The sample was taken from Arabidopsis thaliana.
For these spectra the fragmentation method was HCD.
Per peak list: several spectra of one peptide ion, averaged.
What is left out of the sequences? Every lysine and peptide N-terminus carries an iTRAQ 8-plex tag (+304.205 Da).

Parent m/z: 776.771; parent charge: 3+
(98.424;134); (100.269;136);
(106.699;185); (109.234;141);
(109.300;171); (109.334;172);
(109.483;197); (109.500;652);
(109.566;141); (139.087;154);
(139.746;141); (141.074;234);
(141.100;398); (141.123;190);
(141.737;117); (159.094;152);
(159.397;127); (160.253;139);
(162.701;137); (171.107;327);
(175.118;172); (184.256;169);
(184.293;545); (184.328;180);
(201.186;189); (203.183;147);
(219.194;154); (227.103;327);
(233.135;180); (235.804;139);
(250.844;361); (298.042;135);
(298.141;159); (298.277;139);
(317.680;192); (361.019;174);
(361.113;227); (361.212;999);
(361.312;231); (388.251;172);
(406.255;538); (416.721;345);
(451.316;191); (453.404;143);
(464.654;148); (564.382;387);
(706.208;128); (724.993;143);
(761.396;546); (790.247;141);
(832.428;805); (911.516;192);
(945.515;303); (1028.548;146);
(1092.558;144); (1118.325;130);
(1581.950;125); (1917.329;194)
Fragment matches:
406.255,b1
451.316,y1
761.396,b4
832.428,b5
911.516,y5
945.515,b6
1028.548,b7-CH4SO
1092.558,b7
Matches: {"TPEEALM(ox)ILVPEAYK": "very high"}
Theoretical neutral mass: 2327.2908 Da
Matched intensity: 21%
Order not fixed by the main ion series: P2-E4, I8-V10, P11-Y14